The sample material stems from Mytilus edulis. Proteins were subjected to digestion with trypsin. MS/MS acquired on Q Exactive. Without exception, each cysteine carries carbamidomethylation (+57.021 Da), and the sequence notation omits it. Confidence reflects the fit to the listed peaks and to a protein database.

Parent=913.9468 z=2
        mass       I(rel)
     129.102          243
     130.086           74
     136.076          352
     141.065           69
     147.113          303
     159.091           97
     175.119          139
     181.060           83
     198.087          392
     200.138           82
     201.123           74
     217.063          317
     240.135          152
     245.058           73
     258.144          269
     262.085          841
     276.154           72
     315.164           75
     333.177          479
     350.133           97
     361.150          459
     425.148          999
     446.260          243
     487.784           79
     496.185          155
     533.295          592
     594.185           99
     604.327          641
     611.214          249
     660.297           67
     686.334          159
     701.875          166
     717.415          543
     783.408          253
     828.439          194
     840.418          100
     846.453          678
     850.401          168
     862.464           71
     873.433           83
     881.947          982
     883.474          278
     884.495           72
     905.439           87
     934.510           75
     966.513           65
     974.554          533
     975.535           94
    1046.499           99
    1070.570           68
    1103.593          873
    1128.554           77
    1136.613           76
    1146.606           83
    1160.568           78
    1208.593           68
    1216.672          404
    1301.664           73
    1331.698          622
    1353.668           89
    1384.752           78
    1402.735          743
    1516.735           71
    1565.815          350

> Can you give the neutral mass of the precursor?
The calculation (m/z − 1.00728) × 2 returns 1825.879 Da.

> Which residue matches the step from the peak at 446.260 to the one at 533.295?
gap=87.035; residue=serine (S); residue mass=87.032

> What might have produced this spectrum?
M[+15.9949]NYADIEKEIASLGEK
Confidence: high

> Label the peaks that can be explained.
| m/z | ion |
|---|---|
| 129.102 | y1-H2O+ |
| 130.086 | y1-NH3+ |
| 136.076 | Imm-Y |
| 147.113 | y1+ |
| 198.087 | b2-CH4SO+ |
| 201.123 | int SL |
| 245.058 | b2-NH3+ |
| 258.144 | y2-H2O+ |
| 262.085 | b2+ |
| 276.154 | y2+ |
| 315.164 | y3-H2O+ |
| 333.177 | y3+ |
| 350.133 | int YAD |
| 361.150 | b3-CH4SO+ |
| 425.148 | b3+ |
| 446.260 | y4+ |
| 487.784 | y9++ |
| 496.185 | b4+ |
| 533.295 | y5+ |
| 594.185 | b5-NH3+ |
| 604.327 | y6+ |
| 611.214 | b5+ |
| 660.297 | b6-CH4SO+ |
| 701.875 | y13++ |
| 717.415 | y7+ |
| 783.408 | y14++ |
| 828.439 | y8-H2O+ |
| 840.418 | y15++ |
| 846.453 | y8+ |
| 881.947 | prec-CH4SO++ |
| 905.439 | prec-NH3++ |
| 974.554 | y9+ |
| 1103.593 | y10+ |
| 1216.672 | y11+ |
| 1331.698 | y12+ |
| 1384.752 | y13-H2O+ |
| 1402.735 | y13+ |
| 1565.815 | y14+ |